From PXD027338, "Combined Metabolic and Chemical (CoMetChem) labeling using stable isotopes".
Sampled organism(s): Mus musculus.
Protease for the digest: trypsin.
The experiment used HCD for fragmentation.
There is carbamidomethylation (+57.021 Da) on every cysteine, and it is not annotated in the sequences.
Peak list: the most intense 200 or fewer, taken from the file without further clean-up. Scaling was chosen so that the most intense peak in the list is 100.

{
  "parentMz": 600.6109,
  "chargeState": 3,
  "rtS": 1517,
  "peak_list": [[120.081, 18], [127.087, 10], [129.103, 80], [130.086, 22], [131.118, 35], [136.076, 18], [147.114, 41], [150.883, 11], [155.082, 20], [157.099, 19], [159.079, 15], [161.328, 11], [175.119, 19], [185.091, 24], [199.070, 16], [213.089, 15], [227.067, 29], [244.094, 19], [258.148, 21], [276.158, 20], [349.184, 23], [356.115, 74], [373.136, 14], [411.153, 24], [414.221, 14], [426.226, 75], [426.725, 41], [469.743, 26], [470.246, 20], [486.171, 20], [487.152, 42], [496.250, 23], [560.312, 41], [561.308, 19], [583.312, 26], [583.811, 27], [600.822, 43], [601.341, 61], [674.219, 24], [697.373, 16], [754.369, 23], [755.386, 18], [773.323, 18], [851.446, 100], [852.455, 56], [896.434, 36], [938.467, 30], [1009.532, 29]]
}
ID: QDEMMGVASPGHGVQEK (confidence 0.99)
Modified residues: none | Chemical formula: C73H118N22O27S2 | Theoretical neutral mass: 1798.7978 Da | Precursor mass error: +7.2 ppm | Explained intensity: 70% | Bond coverage: 10 of 16 | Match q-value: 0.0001 | Measured neutral mass: 1798.811 Da | Residues whose order the peaks leave open: Q1-D2, G6-V7, P10-G11, G13-Q15
Ions assigned: y1 147.114, y2 276.158, y5 560.312, y6 697.373, y6++ 349.184, y8 851.446, y8++ 426.226, y9 938.467, y9++ 469.743, y10 1009.532, y12++ 583.312, b2 244.094, b3 373.136, y1-H2O 129.103, y1-NH3 130.086, y2-H2O 258.148, y10-H2O++ 496.250, b2-NH3 227.067, b3-NH3 356.115, b4-H2O 486.171, b4-NH3 487.152, b6-H2O 674.219, int(PG-CO) 127.087, int(PG) 155.082, int(GV) 157.099, int(AS) 159.079, y8++ isotope 426.725, y9++ isotope 470.246, y12++ isotope 583.811, y8 isotope 852.455